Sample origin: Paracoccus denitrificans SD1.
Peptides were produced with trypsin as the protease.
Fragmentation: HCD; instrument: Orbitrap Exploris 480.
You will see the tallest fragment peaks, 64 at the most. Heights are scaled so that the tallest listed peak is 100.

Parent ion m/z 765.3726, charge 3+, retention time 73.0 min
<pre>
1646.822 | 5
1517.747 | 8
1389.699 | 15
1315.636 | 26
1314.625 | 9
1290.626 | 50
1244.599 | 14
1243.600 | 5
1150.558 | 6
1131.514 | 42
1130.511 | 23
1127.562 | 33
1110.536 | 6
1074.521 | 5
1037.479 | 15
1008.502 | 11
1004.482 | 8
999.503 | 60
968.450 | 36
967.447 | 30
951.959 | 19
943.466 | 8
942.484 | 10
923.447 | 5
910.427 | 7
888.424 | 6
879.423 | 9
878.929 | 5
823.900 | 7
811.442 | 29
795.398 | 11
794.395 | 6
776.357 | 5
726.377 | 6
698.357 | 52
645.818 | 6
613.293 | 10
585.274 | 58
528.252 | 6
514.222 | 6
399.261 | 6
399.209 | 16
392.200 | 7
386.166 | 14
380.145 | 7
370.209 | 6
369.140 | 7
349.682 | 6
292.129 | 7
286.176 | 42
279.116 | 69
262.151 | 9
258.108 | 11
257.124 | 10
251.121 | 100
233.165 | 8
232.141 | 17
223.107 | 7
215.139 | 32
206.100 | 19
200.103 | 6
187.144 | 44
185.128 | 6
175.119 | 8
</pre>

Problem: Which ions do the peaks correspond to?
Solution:
ion	m/z
y1	175.12
AQ internal	200.10
a2	251.12
GAQ internal	257.12
QE internal	258.11
y2	262.15
b2	279.12
YQ internal	292.13
y6++	349.68
IGAQ internal	370.21
QEQ internal	386.17
b3	392.20
y3	399.21
y4	528.25
y5	585.27
y11++	645.82
y6	698.36
y7	811.44
y14++	823.90
y15-H2O++	878.93
y15-NH3++	879.42
y16++	923.45
y8	942.48
y17++	951.96
y9	999.50
b9	1004.48
y18++	1008.50
y10-NH3	1110.54
y10	1127.56
y11	1290.63
y12	1389.70
y13	1517.75

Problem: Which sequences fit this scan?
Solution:
- MFIGAQEQVYQGMIIGEHSR [almost certain, 99%]
Apparently also in the isolation window: TIALYGDYTLADGR, charge 2, m/z 764.89; its peaks: b2 215.14, y2 232.14, b3 286.18, b4 399.26, y7 795.40, y8 910.43, y9 967.45, y10 1130.51, y11 1243.60, y12 1314.63